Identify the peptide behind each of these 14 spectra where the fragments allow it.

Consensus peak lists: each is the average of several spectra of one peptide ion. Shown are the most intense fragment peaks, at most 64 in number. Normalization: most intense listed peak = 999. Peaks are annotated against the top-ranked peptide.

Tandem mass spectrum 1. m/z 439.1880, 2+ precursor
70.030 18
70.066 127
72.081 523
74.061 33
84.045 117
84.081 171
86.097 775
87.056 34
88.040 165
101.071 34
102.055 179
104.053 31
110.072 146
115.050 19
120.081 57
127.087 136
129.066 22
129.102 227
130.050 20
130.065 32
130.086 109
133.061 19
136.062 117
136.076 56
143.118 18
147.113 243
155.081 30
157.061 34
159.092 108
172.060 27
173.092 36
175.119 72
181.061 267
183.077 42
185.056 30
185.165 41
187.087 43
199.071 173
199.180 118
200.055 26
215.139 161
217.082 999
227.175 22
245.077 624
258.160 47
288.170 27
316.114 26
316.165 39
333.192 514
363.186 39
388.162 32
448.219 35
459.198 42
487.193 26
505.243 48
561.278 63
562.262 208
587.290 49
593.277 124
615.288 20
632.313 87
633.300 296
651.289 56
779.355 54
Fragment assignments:
y(1) 147.11
y(2) 333.19
y(3) 448.22
y(4) 505.24
y(5) 562.26
y(6) 633.30
b(2) 245.08
b(3) 316.11
y(1)-H2O 129.10
y(1)-NH3 130.09
y(2)-NH3 316.17
a(1) 88.04
a(2) 217.08
internal-GG-CO 87.06
internal-AG-CO 101.07
internal-GG 115.05
internal-AG 129.07
immonium E-H2O 84.05
immonium K-NH3 84.08
immonium E 102.06
immonium W 159.09
Top candidate: DEAGGN[+0.9840]WK
P(correct): 0.99

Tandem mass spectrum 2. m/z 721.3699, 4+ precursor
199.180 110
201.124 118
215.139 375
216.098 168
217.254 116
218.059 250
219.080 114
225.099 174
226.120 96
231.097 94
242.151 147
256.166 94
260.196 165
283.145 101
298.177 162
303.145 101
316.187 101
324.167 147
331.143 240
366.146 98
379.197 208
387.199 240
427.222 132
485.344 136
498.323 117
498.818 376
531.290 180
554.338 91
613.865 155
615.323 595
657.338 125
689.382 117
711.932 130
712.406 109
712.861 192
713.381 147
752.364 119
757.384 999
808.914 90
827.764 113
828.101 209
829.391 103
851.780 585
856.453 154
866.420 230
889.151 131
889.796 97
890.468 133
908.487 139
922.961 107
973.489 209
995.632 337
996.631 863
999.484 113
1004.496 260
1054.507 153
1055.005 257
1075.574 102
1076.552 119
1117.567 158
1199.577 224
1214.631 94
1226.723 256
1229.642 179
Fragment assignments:
y(2) 260.20
y(21)+++ 827.76
b(2) 218.06
b(3) 331.14
a(3) 303.15
y(21)+++ 13C 828.10
Top candidate: C[+57.0215]GIATTAREENVIGHYITDRDHIIK
P(correct): 0.60
Other contenders: something unlisted [0.40]

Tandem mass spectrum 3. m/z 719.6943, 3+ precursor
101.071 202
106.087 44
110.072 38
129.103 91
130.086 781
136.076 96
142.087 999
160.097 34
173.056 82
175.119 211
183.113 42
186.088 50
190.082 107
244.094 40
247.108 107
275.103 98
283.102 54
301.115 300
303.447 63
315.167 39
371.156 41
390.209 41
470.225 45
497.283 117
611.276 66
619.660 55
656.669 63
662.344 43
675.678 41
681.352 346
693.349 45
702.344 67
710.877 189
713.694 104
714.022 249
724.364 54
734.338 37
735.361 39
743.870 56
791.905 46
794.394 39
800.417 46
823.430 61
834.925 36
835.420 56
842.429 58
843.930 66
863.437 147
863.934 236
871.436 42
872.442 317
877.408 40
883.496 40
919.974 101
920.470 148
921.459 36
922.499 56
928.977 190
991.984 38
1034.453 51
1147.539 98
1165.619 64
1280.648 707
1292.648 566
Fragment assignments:
y(1) 175.12
y(7)++ 497.28
y(11)++ 693.35
y(12)++ 743.87
y(13)++ 800.42
y(14)++ 843.93
y(15)++ 872.44
y(16)++ 928.98
y(16)+++ 619.66
y(17)+++ 662.34
y(18)+++ 681.35
b(2) 173.06
b(3) 301.12
b(18)++ 991.98
y(12)-NH3++ 735.36
y(13)-NH3++ 791.91
y(14)-H2O++ 834.93
y(14)-NH3++ 835.42
y(15)-H2O++ 863.44
y(15)-NH3++ 863.93
y(16)-H2O++ 919.97
y(16)-NH3++ 920.47
b(3)-H2O 283.10
parent-H2O+++ 713.69
parent-NH3+++ 714.02
immonium Q 101.07
immonium Y 136.08
Top candidate: DGQLGSLTGGYDRTLRYER
P(correct): 0.99

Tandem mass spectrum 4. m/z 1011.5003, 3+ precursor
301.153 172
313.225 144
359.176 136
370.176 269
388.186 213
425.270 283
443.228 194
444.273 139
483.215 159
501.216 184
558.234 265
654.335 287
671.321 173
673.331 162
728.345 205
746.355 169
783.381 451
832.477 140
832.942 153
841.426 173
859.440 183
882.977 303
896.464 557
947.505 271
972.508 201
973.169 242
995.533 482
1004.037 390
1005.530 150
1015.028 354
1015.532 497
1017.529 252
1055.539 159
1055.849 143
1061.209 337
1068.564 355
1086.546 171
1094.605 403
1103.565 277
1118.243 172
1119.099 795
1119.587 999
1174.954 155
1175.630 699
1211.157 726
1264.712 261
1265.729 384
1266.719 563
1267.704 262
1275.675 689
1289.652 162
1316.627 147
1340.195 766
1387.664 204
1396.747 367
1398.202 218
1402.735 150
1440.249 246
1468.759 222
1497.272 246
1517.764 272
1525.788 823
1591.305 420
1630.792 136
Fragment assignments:
y(9) 1086.55
y(11) 1316.63
y(12) 1387.66
y(14) 1630.79
y(24)+++ 973.17
b(7) 859.44
b(9) 1103.57
b(10) 1289.65
b(11) 1402.74
b(12) 1517.76
b(7)-H2O 841.43
Top candidate: DIRFETPLMWIDKAETWALADYYGK
P(correct): 0.90

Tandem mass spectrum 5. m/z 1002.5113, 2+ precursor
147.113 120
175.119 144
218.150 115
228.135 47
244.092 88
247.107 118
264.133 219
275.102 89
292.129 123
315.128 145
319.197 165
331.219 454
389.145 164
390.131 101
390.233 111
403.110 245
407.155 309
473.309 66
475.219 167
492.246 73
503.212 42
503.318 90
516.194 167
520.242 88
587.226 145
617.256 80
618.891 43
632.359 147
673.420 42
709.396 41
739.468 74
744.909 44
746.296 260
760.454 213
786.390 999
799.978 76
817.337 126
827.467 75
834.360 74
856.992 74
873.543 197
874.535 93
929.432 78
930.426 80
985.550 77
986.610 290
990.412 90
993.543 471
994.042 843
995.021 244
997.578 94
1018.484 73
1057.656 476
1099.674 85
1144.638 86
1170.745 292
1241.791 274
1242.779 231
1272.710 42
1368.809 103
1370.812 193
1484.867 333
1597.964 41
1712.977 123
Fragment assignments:
y(1) 175.12
y(2) 331.22
y(12)++ 709.40
y(13)++ 744.91
b(3) 403.11
b(4) 516.19
b(5) 587.23
b(8) 990.41
y(7)-NH3 827.47
y(9)-NH3 997.58
y(10)-NH3 1144.64
y(11)-NH3 1272.71
Top candidate: C[+39.9949]MQLAQQFGITALLDRR
P(correct): 0.90

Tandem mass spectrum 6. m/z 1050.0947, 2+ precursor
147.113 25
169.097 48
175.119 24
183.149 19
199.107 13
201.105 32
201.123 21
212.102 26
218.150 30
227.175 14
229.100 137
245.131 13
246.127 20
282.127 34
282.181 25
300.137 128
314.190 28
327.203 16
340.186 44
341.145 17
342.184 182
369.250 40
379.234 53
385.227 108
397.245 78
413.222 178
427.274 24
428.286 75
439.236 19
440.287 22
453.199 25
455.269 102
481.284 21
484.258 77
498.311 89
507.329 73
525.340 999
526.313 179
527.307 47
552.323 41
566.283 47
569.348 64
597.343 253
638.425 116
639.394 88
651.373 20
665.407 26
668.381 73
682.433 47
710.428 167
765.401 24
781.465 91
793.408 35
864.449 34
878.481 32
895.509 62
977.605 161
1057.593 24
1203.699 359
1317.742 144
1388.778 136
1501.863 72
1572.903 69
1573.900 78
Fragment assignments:
y(1) 147.11
y(2) 218.15
y(4) 428.29
y(5) 525.34
y(6) 638.43
y(9) 977.61
y(11) 1203.70
b(2) 169.10
b(3) 300.14
b(4) 413.22
b(6) 597.34
b(7) 710.43
b(8) 781.47
y(2)-NH3 201.12
b(3)-H2O 282.13
b(9)-H2O 878.48
a(4) 385.23
a(6) 569.35
a(7) 682.43
internal-PM-CO 201.11
internal-IL 227.18
internal-PM 229.10
internal-MI 245.13
internal-PLA 282.18
internal-PEI 340.19
internal-PMI 342.18
internal-LALA 369.25
internal-PPLA 379.23
internal-PEPE 453.20
internal-PMIL 455.27
internal-PMILA 526.31
internal-PEPEI 566.28
internal-PMILAL 639.39
internal-PMILA 13C 527.31
Top candidate: APMILALAN[+0.9840]PEPEILPPLAK
P(correct): 0.99

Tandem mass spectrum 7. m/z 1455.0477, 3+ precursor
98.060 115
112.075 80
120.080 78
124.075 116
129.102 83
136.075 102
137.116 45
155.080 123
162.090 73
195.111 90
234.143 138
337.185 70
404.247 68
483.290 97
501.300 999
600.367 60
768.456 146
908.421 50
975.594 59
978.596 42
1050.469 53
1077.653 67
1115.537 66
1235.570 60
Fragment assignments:
y(2) 234.14
y(4) 404.25
y(5) 501.30
y(6) 600.37
y(8) 768.46
b(10) 1050.47
y(1)-H2O 129.10
y(5)-H2O 483.29
y(17)-NH3++ 908.42
internal-PG 155.08
immonium F 120.08
immonium Y 136.08
Top candidate: DLATTFESQGLAPTLENVCSVLAVAQQESN[+0.9840]YQADPAVPGLSK
P(correct): 0.30
Other contenders: DLATTFESQGLAPTLEN[+0.9840]VCSVLAVAQQESNYQADPAVPGLSK [0.30]; something unlisted [0.40]
The site of the modification is ambiguous.

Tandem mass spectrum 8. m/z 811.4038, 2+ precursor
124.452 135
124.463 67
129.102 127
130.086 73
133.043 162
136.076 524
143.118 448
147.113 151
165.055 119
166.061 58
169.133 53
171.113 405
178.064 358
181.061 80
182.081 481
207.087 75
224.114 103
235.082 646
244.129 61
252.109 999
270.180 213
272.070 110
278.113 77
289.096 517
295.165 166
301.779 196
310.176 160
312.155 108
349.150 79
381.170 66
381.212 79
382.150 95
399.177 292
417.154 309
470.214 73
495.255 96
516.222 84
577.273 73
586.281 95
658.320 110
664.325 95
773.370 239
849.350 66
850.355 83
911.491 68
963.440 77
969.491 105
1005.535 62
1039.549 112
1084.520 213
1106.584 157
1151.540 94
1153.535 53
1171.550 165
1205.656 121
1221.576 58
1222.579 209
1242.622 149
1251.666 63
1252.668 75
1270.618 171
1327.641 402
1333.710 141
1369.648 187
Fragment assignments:
y(1) 182.08
y(2) 295.17
y(9) 1005.54
y(10) 1106.58
y(11) 1205.66
y(12) 1333.71
b(2) 289.10
b(3) 417.15
b(4) 516.22
b(6) 773.37
b(8) 969.49
b(9) 1084.52
b(10) 1171.55
b(10)++ 586.28
b(11) 1270.62
b(12) 1327.64
b(12)++ 664.33
b(2)-NH3 272.07
b(10)-H2O 1153.54
b(10)-H2O++ 577.27
a(1) 133.04
a(11) 1242.62
internal-SVG 244.13
internal-VGL 270.18
internal-PVD 312.16
immonium Y 136.08
Top candidate: C[+57.0215]QQVTRPVDSVGLY
P(correct): 0.99

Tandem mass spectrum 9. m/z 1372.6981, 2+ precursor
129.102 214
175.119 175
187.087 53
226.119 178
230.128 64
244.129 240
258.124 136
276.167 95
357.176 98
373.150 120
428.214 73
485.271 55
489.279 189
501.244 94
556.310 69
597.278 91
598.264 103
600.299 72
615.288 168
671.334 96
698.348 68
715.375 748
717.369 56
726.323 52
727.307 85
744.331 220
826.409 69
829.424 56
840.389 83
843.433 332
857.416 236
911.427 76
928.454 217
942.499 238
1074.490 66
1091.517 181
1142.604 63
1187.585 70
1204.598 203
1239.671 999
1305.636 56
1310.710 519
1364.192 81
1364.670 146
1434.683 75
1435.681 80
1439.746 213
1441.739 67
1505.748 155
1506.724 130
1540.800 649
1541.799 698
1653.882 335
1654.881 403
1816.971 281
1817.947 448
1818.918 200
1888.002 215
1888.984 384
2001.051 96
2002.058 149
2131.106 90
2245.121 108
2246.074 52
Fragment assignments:
y(1) 175.12
y(2) 276.17
y(4) 489.28
y(6) 715.38
y(7) 843.43
y(8) 942.50
y(10) 1142.60
y(11) 1239.67
y(12) 1310.71
y(13) 1439.75
y(14) 1540.80
y(15) 1653.88
y(17) 1888.00
y(18) 2001.05
b(2) 258.12
b(3) 373.15
b(4) 501.24
b(5) 615.29
b(6) 744.33
b(7) 857.42
b(8) 928.45
b(9) 1091.52
b(10) 1204.60
b(11) 1305.64
b(12) 1434.68
y(6)-NH3 698.35
y(7)-NH3 826.41
b(5)-H2O 597.28
b(5)-NH3 598.26
b(6)-H2O 726.32
b(6)-NH3 727.31
b(7)-NH3 840.39
b(8)-NH3 911.43
b(9)-NH3 1074.49
b(10)-NH3 1187.59
a(2) 230.13
a(7) 829.42
parent-NH3++ 1364.19
internal-QP 226.12
internal-DK 244.13
internal-NEL 357.18
internal-NELA 428.21
internal-KNEL 485.27
b(12) 13C 1435.68
y(14) 13C 1541.80
y(15) 13C 1654.88
y(17) 13C 1888.98
y(18) 13C 2002.06
Top candidate: AWDKNELAYITEAPSIVQPENVTR
P(correct): 0.99

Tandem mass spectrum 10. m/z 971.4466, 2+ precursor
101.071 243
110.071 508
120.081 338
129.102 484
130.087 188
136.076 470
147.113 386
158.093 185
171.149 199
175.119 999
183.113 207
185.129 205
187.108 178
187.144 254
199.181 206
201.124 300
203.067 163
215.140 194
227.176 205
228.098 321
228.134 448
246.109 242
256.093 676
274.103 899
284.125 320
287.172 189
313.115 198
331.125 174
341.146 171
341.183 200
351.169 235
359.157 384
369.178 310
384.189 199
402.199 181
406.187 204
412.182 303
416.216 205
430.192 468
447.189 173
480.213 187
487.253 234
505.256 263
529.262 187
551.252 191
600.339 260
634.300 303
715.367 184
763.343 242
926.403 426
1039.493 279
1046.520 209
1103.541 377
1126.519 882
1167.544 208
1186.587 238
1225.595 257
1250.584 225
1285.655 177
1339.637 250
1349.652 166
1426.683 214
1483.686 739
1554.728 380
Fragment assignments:
y(1) 175.12
y(3) 406.19
y(4) 505.26
y(5) 634.30
y(6) 763.34
y(7) 926.40
y(8) 1039.49
y(9) 1126.52
y(10) 1225.60
b(3) 274.10
y(1)-NH3 158.09
b(3)-H2O 256.09
b(4)-H2O 369.18
a(3) 246.11
internal-AGSN[+0.9840] 331.13
internal-GSN[+0.9840]V 359.16
immonium Y 136.08
Top candidate: DGTLAGSN[+0.9840]VSLYEEVC[+57.0215]AR
P(correct): 0.99

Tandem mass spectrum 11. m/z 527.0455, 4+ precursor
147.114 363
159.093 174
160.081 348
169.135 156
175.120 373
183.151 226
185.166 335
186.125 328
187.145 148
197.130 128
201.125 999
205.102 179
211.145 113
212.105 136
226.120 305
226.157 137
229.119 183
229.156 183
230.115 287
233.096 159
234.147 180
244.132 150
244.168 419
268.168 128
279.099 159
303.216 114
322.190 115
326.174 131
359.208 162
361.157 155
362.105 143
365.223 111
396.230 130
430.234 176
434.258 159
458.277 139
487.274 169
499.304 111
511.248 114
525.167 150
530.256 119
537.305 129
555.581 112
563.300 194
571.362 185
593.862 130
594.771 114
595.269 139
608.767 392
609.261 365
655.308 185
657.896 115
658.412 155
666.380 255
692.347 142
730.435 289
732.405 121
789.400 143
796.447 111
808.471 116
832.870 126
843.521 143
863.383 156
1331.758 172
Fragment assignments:
y(1) 175.12
y(3) 359.21
y(4) 458.28
y(5) 571.36
y(8) 843.52
y(10)++ 537.31
y(11)+++ 396.23
y(13)++ 732.41
y(14)++ 796.45
b(2) 229.12
y(12)-H2O 1331.76
y(12)-H2O++ 666.38
a(2) 201.13
Top candidate: DIATLKNYITESGKIVPSR
P(correct): 0.99

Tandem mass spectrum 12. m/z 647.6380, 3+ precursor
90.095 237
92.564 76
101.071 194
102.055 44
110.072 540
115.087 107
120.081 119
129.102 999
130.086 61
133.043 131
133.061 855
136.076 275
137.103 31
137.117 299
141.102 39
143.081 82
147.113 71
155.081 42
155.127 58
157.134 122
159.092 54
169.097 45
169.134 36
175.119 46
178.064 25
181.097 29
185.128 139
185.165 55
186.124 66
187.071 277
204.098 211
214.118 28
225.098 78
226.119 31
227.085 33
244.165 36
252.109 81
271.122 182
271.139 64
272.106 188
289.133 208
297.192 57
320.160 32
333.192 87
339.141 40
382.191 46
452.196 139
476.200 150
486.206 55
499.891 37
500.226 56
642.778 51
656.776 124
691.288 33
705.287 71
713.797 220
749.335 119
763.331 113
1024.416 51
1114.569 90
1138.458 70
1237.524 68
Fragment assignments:
y(1) 133.06
y(2) 204.10
b(2) 289.13
b(3) 452.20
b(10)++ 656.78
b(11)++ 713.80
b(12)++ 763.33
y(2)-NH3 187.07
b(2)-H2O 271.12
b(2)-NH3 272.11
b(11)-NH3++ 705.29
a(1) 133.04
internal-LA-CO 157.13
internal-LA 185.13
internal-NV-CO 186.12
internal-NV 214.12
internal-SH 225.10
internal-HN 252.11
internal-SHN 339.14
internal-FSHN 486.21
immonium E 102.06
immonium H 110.07
immonium F 120.08
immonium Y 136.08
Top candidate: C[+57.0215]KYCEKEFSHNVVLAN
P(correct): 0.90

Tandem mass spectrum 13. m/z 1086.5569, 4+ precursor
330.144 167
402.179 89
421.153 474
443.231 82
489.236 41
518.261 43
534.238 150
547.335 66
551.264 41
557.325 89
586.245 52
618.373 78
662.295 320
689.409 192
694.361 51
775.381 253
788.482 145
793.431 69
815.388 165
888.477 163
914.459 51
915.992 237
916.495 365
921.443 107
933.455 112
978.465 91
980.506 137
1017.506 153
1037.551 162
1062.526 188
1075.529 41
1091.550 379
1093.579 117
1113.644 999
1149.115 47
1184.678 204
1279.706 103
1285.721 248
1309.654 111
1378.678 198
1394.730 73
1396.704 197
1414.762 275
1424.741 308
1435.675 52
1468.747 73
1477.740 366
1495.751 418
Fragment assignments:
y(4) 547.34
y(5) 618.37
y(6) 689.41
y(7) 788.48
y(10) 1113.64
y(10)++ 557.33
y(11) 1184.68
y(12) 1285.72
y(13) 1414.76
y(17)++ 915.99
y(18)++ 980.51
y(25)++ 1424.74
b(6) 586.25
b(9) 921.44
b(10) 978.47
b(11) 1091.55
b(13) 1309.65
b(15) 1495.75
y(21)-H2O++ 1149.12
b(14)-H2O 1378.68
b(15)-H2O 1477.74
internal-PYC[+57.0215] 421.15
internal-PYVE 489.24
internal-PYC[+57.0215]I 534.24
y(17)++ 13C 916.50
Top candidate: DAEGNVVVHGIFASVPYC[+57.0215]IQ[+0.9840]LLEGPYVETAPEVVAAFRPK
P(correct): 0.90

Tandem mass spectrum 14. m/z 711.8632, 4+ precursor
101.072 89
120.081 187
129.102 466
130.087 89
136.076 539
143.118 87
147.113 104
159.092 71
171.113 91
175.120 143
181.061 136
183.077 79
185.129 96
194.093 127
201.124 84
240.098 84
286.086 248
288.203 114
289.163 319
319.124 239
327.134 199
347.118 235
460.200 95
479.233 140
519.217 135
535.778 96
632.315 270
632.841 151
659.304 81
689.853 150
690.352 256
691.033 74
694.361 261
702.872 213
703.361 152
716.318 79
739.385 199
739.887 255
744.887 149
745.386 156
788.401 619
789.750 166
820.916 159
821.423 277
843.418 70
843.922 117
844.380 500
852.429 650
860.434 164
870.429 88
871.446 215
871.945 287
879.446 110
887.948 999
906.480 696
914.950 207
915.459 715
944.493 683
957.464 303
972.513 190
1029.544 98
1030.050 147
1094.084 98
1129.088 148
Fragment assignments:
y(1) 147.11
y(11)++ 694.36
y(12)++ 744.89
y(13)++ 788.40
y(14)++ 852.43
y(15)++ 887.95
y(16)++ 944.49
y(18)++ 1029.54
y(21)++ 1129.09
b(2) 347.12
b(3) 460.20
b(5) 659.30
b(6) 716.32
b(8) 844.38
b(9) 957.46
y(1)-H2O 129.10
y(1)-NH3 130.09
y(6)-H2O 745.39
y(14)-H2O++ 843.42
y(14)-NH3++ 843.92
y(15)-NH3++ 879.45
a(2) 319.12
internal-GI-CO 143.12
internal-GI 171.11
internal-IA 185.13
immonium Q 101.07
immonium W 159.09
y(18)++ 13C 1030.05
Top candidate: C[+57.0215]WIQAGAGIIAQSTPERELTETREK
P(correct): 0.99

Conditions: This one is from Escherichia coli. Fragmentation was done with HCD.